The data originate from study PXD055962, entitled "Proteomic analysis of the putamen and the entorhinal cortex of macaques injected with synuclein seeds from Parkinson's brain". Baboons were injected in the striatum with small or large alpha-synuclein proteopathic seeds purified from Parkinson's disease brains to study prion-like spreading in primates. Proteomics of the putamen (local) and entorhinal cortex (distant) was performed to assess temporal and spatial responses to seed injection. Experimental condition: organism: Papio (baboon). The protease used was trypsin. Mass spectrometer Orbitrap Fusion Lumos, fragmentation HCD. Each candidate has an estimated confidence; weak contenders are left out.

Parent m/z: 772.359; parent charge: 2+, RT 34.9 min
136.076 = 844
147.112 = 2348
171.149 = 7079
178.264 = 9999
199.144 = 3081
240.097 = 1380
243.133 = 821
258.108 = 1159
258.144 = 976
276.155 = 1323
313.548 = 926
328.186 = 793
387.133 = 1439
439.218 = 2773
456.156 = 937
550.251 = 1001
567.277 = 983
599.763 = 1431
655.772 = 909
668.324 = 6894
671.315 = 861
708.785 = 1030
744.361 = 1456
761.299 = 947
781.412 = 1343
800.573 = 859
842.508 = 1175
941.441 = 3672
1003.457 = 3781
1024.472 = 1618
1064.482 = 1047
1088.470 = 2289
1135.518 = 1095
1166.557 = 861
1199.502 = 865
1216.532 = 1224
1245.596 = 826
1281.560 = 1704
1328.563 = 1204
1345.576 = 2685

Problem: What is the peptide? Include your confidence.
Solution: {"VVEQM[Oxidation]C[Carbamidomethyl]ITQYEK": "confident, 99%"}

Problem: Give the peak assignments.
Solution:
  147.11 y1
  276.16 y2
  439.22 y3
  567.28 y4
  668.32 y5
  781.41 y6
  941.44 y7
  1088.47 y8
  1216.53 y9
  1345.58 y10
  199.14 b2
  328.19 b3
  258.14 y2-H2O
  550.25 y4-NH3
  1024.47 y8-CH4SO
  1199.50 y9-NH3
  599.76 y9-H2O^2
  171.15 a2
  240.10 internal-EQ-H2O
  258.11 internal-EQ
  136.08 Y immonium